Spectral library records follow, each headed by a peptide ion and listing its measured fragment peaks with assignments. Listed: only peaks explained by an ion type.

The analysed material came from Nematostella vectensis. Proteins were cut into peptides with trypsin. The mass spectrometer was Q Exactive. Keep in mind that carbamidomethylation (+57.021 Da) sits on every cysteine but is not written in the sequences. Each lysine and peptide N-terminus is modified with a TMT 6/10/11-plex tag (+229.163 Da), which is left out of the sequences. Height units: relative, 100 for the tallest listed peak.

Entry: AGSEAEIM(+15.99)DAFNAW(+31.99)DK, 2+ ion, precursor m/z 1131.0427
120.081 5 imm F
230.169 100 whole tag
273.212 15 a_1
301.206 19 b_1
330.233 4 a_2
358.227 12 b_2
376.275 76 y_1
417.264 6 a_3
445.260 12 b_3
491.302 10 y_2
546.307 10 a_4
574.301 32 b_4
617.343 5 a_5
645.338 19 b_5
692.342 18 y_3-17
709.370 10 y_3
746.385 14 a_6
774.380 47 b_6
780.405 10 y_4
859.470 22 a_7
887.464 20 b_7
894.449 11 y_5
970.500 4 b_8-64
1041.517 10 y_6
1085.528 29 b_9-64
1099.042 21 prec-64^2+
1112.553 22 y_7
1149.528 4 b_9
1156.566 6 b_10-64
1227.582 7 y_8
1303.635 4 b_11-64
1310.615 11 y_9-64
1417.676 4 b_12-64
1423.699 6 y_10-64
1488.714 4 b_13-64
1821.805 4 b_15-64
Conf.: 0.90

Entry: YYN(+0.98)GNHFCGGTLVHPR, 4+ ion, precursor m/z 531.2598
110.071 100 imm H
112.087 3 imm R-17
120.081 17 imm F
133.043 4 imm C(cam)
136.075 9 imm Y
158.092 4 y_1-17
175.118 39 y_1
230.169 17 whole tag
235.118 4 internal-HP
237.134 6 internal-VH
255.144 12 y_2-17
272.171 56 y_2
275.080 2 internal-CGG
285.134 3 internal-HF
308.105 3 internal-FC
365.237 3 a_1
392.202 4 y_3-17
393.232 9 b_1
409.229 50 y_3
481.220 2 b_6-18^2+
508.297 25 y_4
556.295 8 b_2
621.381 7 y_5
671.321 15 b_3
728.346 4 b_4
814.391 5 a_5
836.470 5 y_8
842.385 20 b_5
951.449 17 a_6
962.420 6 b_6-17
979.444 28 b_6
996.499 3 y_9
1098.515 5 a_7
1126.511 11 b_7
1258.546 4 a_8
1269.515 3 b_8-17
1286.540 8 b_8
1343.564 5 b_9
1383.560 3 b_10-17
1400.582 11 b_10
1473.634 4 a_11
1483.620 16 b_11-18
1501.632 4 b_11
Conf.: 0.99

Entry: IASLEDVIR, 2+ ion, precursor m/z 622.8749
102.055 6 imm E
112.087 7 imm R-17
158.092 12 y_1-17
175.118 90 y_1
185.165 5 internal-VI-28
201.123 3 internal-SL
213.159 3 internal-VI
227.065 2 internal-ED-18
230.169 79 whole tag
245.076 5 internal-ED
271.175 13 y_2-17
288.202 7 y_2
315.258 25 a_1
343.253 29 b_1
358.161 2 internal-LED
370.243 3 y_3-17
386.296 3 a_2
387.270 72 y_3
414.290 15 b_2
445.192 3 internal-SLED
473.327 6 a_3
483.312 4 b_3-18
501.322 20 b_3
502.297 18 y_4
596.394 3 b_4-18
613.869 11 prec-18^2+
614.406 17 b_4
715.450 2 a_5
743.448 15 b_5
744.421 4 y_6
831.453 11 y_7
840.466 3 b_6-18
858.474 100 b_6
902.490 40 y_8
929.545 4 a_7
957.543 29 b_7
Conf.: 0.99

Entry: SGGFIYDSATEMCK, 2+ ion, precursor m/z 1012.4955
120.081 3 imm F
136.075 4 imm Y
230.169 100 whole tag
289.206 8 a_1
317.201 17 b_1
346.228 3 a_2
374.222 8 b_2
376.275 30 y_1
431.244 16 b_3
536.305 22 y_2
550.317 24 a_4
578.311 40 b_4
663.401 11 a_5
667.344 21 y_3
691.395 26 b_5
796.387 7 y_4
826.464 4 a_6
854.461 9 b_6
897.434 9 y_5
968.472 8 y_6
969.483 36 b_7
1055.502 30 y_7
1127.553 6 b_9
1170.529 9 y_8
1228.597 3 b_10
1333.592 10 y_9
1357.644 5 b_11
1446.673 5 y_10
Conf.: 0.99